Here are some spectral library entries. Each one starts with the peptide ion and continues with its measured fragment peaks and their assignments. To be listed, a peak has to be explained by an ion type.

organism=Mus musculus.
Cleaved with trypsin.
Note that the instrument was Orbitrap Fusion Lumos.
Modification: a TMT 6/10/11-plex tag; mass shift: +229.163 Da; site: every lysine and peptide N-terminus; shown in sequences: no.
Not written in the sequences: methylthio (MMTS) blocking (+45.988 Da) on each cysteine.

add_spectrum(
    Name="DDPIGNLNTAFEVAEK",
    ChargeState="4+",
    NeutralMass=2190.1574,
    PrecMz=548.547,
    mz=[102.06, 120.08, 143.12, 171.11, 172.07, 173.09, 191.12, 198.09, 201.09, 216.10, 219.11, 228.13, 230.17, 244.16, 249.12, 269.12, 277.12, 285.16, 287.14, 345.20, 348.16, 376.28, 442.21, 460.22, 487.31, 505.32, 557.28, 558.35, 576.36, 642.37, 670.36, 675.42, 727.38, 786.46, 804.47, 813.43, 841.43, 926.51, 951.53, 954.51, 1022.57, 1068.55, 1240.64],
    ab=[7, 23, 3, 3, 6, 8, 4, 7, 5, 13, 3, 5, 14, 8, 4, 3, 14, 3, 3, 7, 3, 72, 6, 82, 12, 86, 81, 4, 100, 11, 37, 31, 22, 4, 16, 5, 51, 3, 16, 17, 5, 6, 3],
    annotation=["imm(E)", "imm(F)", "int IG-CO", "int IG", "int GN", "int TA", "int AF-CO", "int NT-H2O", "int AE", "int NT", "int AF", "int NL", "cleaved tag", "y2-H2O++", "int FE-CO", "int NTA-H2O", "int FE", "int IGN", "int NTA", "b1", "int AFE", "y1", "b2-H2O", "b2", "y2-H2O", "y2", "b3", "y3-H2O", "y3", "a4", "b4", "y4", "b5", "y5-H2O", "y5", "a6", "b6", "a7", "y6", "b7", "y7", "b8", "b10"]
)
Assignment confidence: high

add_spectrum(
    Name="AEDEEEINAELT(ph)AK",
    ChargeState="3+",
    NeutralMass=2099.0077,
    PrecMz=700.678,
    mz=[102.05, 158.09, 186.09, 201.09, 228.13, 230.17, 241.08, 259.09, 273.21, 301.21, 315.13, 322.22, 376.28, 402.26, 430.25, 447.31, 530.35, 545.28, 628.33, 643.43, 646.32, 674.32, 772.48, 775.37, 803.36, 843.51, 904.41, 914.39, 932.40, 957.56, 1017.49, 1027.48, 1045.49, 1159.53, 1230.57, 1359.61],
    ab=[8, 3, 4, 4, 6, 18, 3, 3, 2, 4, 4, 7, 63, 6, 6, 29, 42, 13, 3, 29, 3, 21, 12, 4, 38, 7, 11, 6, 100, 9, 3, 2, 22, 9, 4, 4],
    annotation=["imm(E)", "int NA-CO", "int NA", "int AE", "int IN", "cleaved tag", "int EE-H2O", "int EE", "a1", "b1", "int NAE", "y4-H3PO4++", "y1", "a2", "b2", "y2", "y3-H3PO4", "b3", "y3", "y4-H3PO4", "a4", "b4", "y5-H3PO4", "a5", "b5", "y6-H3PO4", "a6", "b6-H2O", "b6", "y7-H3PO4", "a7", "b7-H2O", "b7", "b8", "b9", "b10"]
)
Assignment confidence: high

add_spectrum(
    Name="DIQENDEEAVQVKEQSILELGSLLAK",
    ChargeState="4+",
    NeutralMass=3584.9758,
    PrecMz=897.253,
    mz=[101.07, 230.17, 241.08, 242.15, 243.13, 259.09, 376.28, 447.31, 458.28, 560.40, 586.34, 673.48, 715.38, 760.51, 799.52, 817.53, 829.42, 930.62, 944.45, 979.02, 1043.54, 1073.49, 1107.57, 1142.08, 1151.08, 1198.62, 1202.54, 1207.62, 1264.17, 1273.57, 1328.68, 1372.64, 1448.25],
    ab=[8, 51, 6, 6, 12, 9, 85, 100, 9, 78, 14, 20, 13, 20, 6, 37, 19, 10, 26, 29, 21, 15, 34, 11, 24, 11, 14, 15, 10, 21, 20, 13, 7],
    annotation=["imm(Q)", "cleaved tag", "int EE-H2O", "int IQ", "int LE", "int EE", "y1", "y2", "b2", "y3", "b3", "y4", "b4", "y5", "y6-H2O", "y6", "b5", "y7", "b6", "b13++", "b14++", "b7", "b15++", "b16-H2O++", "b16++", "b17-H2O++", "b8", "b17++", "b18++", "b9", "b19++", "b10", "b22-H2O++"]
)
Assignment confidence: high